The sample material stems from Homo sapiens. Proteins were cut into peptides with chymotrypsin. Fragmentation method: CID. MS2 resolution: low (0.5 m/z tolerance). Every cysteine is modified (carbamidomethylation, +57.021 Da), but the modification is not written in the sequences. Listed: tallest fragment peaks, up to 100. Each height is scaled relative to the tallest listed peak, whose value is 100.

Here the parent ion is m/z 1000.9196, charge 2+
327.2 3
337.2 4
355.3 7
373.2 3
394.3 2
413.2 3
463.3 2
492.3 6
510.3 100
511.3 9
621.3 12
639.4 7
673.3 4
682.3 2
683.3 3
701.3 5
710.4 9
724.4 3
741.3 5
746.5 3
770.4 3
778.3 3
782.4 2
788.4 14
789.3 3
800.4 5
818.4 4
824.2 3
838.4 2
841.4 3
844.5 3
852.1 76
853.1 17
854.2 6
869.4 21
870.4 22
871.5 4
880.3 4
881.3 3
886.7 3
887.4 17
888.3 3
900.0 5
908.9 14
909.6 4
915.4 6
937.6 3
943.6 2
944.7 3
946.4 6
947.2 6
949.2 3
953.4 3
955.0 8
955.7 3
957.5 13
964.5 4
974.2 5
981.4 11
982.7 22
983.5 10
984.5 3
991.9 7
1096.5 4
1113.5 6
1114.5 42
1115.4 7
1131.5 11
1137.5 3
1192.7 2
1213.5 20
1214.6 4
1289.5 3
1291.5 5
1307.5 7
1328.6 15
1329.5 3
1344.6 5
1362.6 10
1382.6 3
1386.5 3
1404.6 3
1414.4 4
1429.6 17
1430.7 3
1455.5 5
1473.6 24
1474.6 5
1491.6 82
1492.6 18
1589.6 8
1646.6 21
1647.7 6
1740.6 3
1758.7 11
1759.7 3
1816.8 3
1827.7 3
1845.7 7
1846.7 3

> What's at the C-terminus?
Histidine (H).

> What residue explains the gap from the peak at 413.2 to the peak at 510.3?
Measured gap 97.1 versus residue mass 97.1: a match to proline (P).

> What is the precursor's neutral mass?
With 1.00728 as the proton mass, (m/z − 1.00728) × 2 = 1999.825 Da.

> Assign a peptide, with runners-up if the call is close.
#1 SPGLGCTDVDECAEPGLSH (confidence 99%)

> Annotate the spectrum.
y5 (510.3); b14 (1491.6); y10 (1114.5); b14-H2O (1473.6); y8 (870.4); b9-H2O (869.4); y15 (1646.6); y11 (1213.5); b14+i (1492.6); b9 (887.4); y13 (1429.6); y12 (1328.6); y17^2 (908.9); b8 (788.4); y18^2 (957.5); y6-H2O (621.3); y9-H2O (981.4); b11 (1131.5); b17 (1758.7); b13 (1362.6); y7 (710.4); y5+i (511.3); y14 (1589.6); precursor-H2O^2 (991.9); y10+i (1115.4); y6 (639.4); b18 (1845.7); b4 (355.3); y5-H2O (492.3); y15+i (1647.7); b11-H2O (1113.5); b13-H2O (1344.6); b14-H2O+i (1474.6); b12 (1291.5); y11+i (1214.6); y8+i (871.5); y10-H2O (1096.5); b7 (673.3); b4-H2O (337.2); y17 (1816.8); y12+i (1329.5); y13+i (1430.7); b8+i (789.3); b8-H2O (770.4); a4 (327.2); b18-H2O (1827.7); y4 (413.2); b9+i (888.3); b18+i (1846.7); b5-H2O (394.3)

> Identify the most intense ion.
The ion at m/z 510.3 is y5, corresponding to the last 5 residues (PGLSH), charge 1+.